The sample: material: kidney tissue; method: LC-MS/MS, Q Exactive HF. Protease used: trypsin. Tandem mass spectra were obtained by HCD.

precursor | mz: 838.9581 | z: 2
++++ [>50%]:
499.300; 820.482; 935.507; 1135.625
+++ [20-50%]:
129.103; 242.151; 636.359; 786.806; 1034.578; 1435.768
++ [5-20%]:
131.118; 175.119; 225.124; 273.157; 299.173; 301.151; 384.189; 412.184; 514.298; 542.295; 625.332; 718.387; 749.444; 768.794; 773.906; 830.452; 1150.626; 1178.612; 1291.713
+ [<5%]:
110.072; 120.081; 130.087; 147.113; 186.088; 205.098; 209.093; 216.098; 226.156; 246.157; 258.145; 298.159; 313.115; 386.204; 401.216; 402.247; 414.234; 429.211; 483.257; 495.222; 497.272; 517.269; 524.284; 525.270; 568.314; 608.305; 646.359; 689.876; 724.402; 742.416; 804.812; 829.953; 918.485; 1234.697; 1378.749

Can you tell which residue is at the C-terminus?
It is arginine (R).

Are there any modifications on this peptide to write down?
Yes: deamidation on N9.

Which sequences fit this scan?
LQGSGVTVN[Deamidated]ALHPGVAR - very strong

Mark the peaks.
imm. H	110.07
y1	175.12
internal QG	186.09
b2-17	225.12
b2	242.15
y2	246.16
internal GVT	258.15
b3	299.17
internal GSGV	301.15
b4	386.20
y4	402.25
y5	499.30
a6	514.30
b6-18	524.28
b6-17	525.27
b6	542.30
y11(2+)	568.31
b7-18	625.33
y6	636.36
y13(2+)	646.36
y14(2+)	689.88
y15(2+)	718.39
b8-18	724.40
b8	742.42
y7	749.44
y16-17(2+)	773.91
y8	820.48
p-18(2+)	829.95
p-17(2+)	830.45
y9-17	918.49
y9	935.51
y10	1034.58
y11	1135.63
a12	1150.63
b12	1178.61
y12	1234.70
y13	1291.71
y14	1378.75
y15	1435.77

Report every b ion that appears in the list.
b2, b3, b4, b6, b8 and b12.

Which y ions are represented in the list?
y1, y2, y4, y5, y6, y7, y8, y9, y10, y11, y12, y13, y14 and y15.

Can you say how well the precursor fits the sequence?
The deviation from the calculated m/z of 838.9576 is +0.6 ppm.

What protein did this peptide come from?
Retinol dehydrogenase 13 (RDH13, Q8NBN7), residues 218 to 234.